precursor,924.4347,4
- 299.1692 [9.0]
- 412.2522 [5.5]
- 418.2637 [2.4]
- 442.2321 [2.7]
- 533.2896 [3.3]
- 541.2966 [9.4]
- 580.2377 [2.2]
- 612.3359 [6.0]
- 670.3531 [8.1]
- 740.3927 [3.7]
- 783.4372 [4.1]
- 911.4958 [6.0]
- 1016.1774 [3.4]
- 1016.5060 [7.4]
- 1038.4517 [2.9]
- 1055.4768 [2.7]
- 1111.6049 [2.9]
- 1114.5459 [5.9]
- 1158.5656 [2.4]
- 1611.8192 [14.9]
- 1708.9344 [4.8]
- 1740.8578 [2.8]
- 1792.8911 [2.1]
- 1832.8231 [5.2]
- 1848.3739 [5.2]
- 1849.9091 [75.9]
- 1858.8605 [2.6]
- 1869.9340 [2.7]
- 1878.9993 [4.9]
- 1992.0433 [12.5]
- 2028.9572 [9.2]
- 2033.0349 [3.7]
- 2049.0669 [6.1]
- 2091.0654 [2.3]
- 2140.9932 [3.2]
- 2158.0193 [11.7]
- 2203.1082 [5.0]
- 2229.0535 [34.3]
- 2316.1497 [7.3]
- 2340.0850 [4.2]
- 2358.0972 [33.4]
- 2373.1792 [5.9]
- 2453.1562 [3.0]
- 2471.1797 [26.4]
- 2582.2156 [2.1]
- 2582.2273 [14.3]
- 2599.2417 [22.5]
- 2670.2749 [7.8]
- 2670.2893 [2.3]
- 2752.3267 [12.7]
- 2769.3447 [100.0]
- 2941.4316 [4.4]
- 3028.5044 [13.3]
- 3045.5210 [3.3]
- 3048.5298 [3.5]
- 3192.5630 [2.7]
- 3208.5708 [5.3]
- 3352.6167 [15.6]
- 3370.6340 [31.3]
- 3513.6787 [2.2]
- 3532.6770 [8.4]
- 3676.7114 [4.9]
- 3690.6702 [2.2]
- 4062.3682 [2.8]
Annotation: -
Candidate peptides: no peptide assigned
Precursor neutral mass: 3693.710 Da

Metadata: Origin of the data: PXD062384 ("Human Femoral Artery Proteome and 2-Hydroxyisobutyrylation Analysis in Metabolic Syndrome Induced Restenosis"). The sample was sourced from Homo sapiens. The protein sample was treated with trypsin for digestion. The peptides were measured on timsTOF Pro. The peak lists were processed by MaxQuant, which moves fragments of known charge to their 1+ m/z.